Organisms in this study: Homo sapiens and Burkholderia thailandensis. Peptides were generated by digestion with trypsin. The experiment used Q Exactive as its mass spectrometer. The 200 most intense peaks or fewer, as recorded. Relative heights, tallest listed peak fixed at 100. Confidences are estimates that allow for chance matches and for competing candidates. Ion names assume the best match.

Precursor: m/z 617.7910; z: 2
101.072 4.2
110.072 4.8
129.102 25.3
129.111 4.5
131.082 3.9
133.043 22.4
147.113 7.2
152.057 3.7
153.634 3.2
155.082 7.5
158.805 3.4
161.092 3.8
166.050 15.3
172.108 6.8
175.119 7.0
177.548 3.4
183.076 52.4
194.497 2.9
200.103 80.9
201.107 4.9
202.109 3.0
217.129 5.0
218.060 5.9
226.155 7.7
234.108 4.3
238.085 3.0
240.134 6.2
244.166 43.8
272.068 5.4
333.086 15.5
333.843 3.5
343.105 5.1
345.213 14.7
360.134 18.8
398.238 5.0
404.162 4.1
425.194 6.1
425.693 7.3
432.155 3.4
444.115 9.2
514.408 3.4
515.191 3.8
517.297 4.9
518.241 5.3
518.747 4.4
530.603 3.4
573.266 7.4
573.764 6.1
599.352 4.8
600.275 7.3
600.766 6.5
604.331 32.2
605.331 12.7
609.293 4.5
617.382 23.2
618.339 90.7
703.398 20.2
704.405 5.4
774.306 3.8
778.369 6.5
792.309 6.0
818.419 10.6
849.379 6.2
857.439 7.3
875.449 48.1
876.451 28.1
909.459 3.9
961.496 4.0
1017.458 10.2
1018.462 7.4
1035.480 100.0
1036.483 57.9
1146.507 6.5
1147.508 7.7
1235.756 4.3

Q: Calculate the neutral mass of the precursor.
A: Result 1233.567 Da; calc: (m/z − 1.00728) × 2.

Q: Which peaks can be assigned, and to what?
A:
147.113 y1 +K
244.166 y2 +P
345.213 y3 +T
517.297 y5 +TA
604.331 y6 +S
703.398 y7 +V
818.419 y8 +D
875.449 y9 +G
1035.480 y10 +C[+57.0215]
518.241 y10^2+
200.103 b2 +AQ
360.134 b3 +C[+57.0215]
129.102 y1-18
226.155 y2-18
398.238 y4-18
857.439 y9-18
1017.458 y10-18
1146.507 y11-17
573.266 y11-18^2+
183.076 b2-17
343.105 b3-17
172.108 a2
218.060 internal C[+57.0215]G
333.086 internal C[+57.0215]GD
432.155 internal C[+57.0215]GDV
101.072 imm Q
133.043 imm C(cam)
201.107 b2 isotope
518.747 y10^2+ isotope
573.764 y11-18^2+ isotope
605.331 y6 isotope
704.405 y7 isotope
876.451 y9 isotope
1018.462 y10-18 isotope
1036.483 y10 isotope
1147.508 y11-17 isotope

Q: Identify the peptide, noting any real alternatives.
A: AQC[+57.0215]GDVSTATPK - 99%

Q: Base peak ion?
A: The peak at m/z 1035.480 is the ion y10, which here means the last 10 residues (CGDVSTATPK), charge 1+.

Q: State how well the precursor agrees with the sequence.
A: The deviation from the calculated m/z of 617.7903 is +1.2 ppm.

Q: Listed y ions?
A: y1, y2, y3, y5, y6, y7, y8, y9 and y10.